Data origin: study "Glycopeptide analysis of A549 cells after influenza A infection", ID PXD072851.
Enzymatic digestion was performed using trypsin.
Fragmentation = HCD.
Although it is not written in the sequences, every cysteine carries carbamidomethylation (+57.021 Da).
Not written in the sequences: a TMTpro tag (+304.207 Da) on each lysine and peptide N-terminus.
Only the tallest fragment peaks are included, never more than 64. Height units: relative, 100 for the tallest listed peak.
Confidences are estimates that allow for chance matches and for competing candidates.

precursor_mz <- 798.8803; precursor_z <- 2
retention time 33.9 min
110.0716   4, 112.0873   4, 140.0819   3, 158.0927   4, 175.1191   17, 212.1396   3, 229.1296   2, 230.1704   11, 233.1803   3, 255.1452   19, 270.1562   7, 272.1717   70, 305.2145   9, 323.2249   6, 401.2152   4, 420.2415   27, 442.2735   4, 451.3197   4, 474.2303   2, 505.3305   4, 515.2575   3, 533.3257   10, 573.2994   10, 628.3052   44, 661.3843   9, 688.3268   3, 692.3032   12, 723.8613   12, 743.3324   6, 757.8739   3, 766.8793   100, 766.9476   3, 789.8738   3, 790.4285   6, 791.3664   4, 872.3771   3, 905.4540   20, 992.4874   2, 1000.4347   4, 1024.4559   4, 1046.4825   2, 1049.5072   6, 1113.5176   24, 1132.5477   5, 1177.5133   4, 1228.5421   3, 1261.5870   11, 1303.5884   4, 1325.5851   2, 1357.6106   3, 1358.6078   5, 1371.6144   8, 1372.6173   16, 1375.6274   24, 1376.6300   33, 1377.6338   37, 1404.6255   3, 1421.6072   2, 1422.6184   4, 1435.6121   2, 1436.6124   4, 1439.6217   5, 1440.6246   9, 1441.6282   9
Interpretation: DIQEDSGM[Oxidation]EPR
Estimated probability: 99%
Monoisotopic mass: 1595.7422 Da | Precursor error: +2.4 ppm | Intensity explained: 62% | From protein: CAAX prenyl protease 1 homolog (ZMPSTE24, O75844) | Neutral mass: 1595.746 Da
Fragment matches:
  175.1191 y1
  272.1717 y2
  401.2152 y3
  692.3032 y6
  1177.5133 y10
  420.2415 b1
  533.3257 b2
  661.3843 b3
  790.4285 b4
  905.4540 b5
  992.4874 b6
  1049.5072 b7
  1325.5851 b9
  158.0927 y1-17
  255.1452 y2-17
  628.3052 y6-64
  743.3324 y7-64
  872.3771 y8-64
  1000.4347 y9-64
  1113.5176 y10-64
  1132.5477 b8-64
  1261.5870 b9-64
  1404.6255 b10-18
  505.3305 a2
  766.8793 p-64^2
  789.8738 p-18^2
  112.0873 imm. R-17
  305.2145 intact tag